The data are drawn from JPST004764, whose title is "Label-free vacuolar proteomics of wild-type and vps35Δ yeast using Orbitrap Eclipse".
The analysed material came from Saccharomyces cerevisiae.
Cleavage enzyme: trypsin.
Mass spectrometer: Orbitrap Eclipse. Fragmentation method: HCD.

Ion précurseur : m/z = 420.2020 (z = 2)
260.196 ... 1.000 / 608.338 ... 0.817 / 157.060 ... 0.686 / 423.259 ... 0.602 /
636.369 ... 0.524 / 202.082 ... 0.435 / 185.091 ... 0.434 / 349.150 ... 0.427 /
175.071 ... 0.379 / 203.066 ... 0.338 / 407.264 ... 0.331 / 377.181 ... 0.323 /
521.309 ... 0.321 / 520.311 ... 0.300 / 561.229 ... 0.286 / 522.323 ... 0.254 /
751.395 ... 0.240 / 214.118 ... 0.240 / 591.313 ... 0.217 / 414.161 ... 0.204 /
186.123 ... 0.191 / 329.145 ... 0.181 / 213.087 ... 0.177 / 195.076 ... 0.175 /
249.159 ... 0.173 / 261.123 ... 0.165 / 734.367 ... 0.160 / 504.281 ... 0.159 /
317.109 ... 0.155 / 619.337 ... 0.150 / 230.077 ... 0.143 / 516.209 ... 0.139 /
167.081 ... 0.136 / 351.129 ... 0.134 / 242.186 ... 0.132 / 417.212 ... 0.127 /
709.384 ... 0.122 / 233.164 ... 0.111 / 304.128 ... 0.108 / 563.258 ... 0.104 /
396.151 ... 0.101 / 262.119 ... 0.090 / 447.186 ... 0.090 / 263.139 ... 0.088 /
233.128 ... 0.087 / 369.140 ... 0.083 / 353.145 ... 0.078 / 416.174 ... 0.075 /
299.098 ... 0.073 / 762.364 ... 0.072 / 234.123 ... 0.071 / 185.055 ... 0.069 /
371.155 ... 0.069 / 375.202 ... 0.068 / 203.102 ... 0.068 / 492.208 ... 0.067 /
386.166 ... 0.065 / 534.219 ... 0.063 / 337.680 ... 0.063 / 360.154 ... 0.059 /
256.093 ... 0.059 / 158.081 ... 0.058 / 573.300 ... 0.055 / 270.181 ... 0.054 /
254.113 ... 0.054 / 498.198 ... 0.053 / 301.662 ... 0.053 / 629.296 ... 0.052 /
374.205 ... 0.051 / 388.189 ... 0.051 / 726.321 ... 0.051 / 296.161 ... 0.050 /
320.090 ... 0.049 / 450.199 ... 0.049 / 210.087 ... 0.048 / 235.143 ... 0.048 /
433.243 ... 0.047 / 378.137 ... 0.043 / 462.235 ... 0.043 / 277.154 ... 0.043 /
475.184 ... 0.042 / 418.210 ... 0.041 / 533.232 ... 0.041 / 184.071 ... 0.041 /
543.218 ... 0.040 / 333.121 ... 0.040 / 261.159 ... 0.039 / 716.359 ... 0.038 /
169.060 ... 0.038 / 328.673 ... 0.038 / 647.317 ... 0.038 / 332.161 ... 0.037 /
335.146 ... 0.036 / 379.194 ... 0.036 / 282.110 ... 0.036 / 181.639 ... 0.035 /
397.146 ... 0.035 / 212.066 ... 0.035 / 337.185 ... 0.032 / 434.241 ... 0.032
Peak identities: y2+ +IK 260.196, y3+ +Y 423.259, y4+ +P 520.311, b3+ +DGM[Oxidation] 320.090, y2-H2O+ 242.186, b3-CH4SO+ 256.093, b4-CH4SO+ 353.145, b5-CH4SO+ 516.209, b6-CH4SO+ 629.296
Proposed sequence: DGM[Oxidation]PYIK [80%]; else none of these [20%]
Neutral mass: 838.389 Da